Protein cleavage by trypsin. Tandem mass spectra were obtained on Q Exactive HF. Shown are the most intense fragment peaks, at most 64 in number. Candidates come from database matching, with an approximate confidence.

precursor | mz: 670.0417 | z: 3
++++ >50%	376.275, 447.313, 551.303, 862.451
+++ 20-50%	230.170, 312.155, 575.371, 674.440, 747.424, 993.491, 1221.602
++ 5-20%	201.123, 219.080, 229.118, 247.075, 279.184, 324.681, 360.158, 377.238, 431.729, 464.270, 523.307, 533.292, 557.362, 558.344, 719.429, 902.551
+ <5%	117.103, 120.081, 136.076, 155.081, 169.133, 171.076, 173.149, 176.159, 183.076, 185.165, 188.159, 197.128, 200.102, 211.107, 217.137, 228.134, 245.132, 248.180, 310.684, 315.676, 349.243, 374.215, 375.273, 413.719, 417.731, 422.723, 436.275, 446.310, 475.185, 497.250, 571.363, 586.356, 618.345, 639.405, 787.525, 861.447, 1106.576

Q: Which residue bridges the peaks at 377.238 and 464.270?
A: That is a gap of 87.032, so it matches serine (S) (residue mass 87.032).

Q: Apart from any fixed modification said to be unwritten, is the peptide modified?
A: Yes, it is modified: a TMT 6/10/11-plex tag on the N-terminus and a TMT 6/10/11-plex tag on K14.

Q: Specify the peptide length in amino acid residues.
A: Number of residues: 14.

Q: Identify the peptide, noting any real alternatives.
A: [+229.1629]-FSSPVDMLDIVQAK[+229.1629]
Posterior probability: 0.99

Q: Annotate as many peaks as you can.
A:
F immonium: 120.081
internal-PV-CO: 169.133
internal-PV: 197.128
internal-QA: 200.102
internal-LD-CO: 201.123
internal-ML-CO: 217.137
internal-DM-CO: 219.080
internal-VQ: 228.134
internal-LD: 229.118
whole tag: 230.170
internal-ML: 245.132
internal-DM: 247.075
internal-PVD: 312.155
a1: 349.243
internal-DML: 360.158
y1: 376.275
b1: 377.238
a2: 436.275
y2: 447.313
b2: 464.270
internal-DMLD: 475.185
a3: 523.307
b3-H2O: 533.292
b3: 551.303
y3-H2O: 557.362
y3-NH3: 558.344
y3: 575.371
y4: 674.440
a5: 719.429
b5: 747.424
y5: 787.525
b6: 862.451
y6: 902.551
b7: 993.491
b8: 1106.576
b9: 1221.602

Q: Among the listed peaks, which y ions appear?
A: y1, y2, y3, y4, y5 and y6.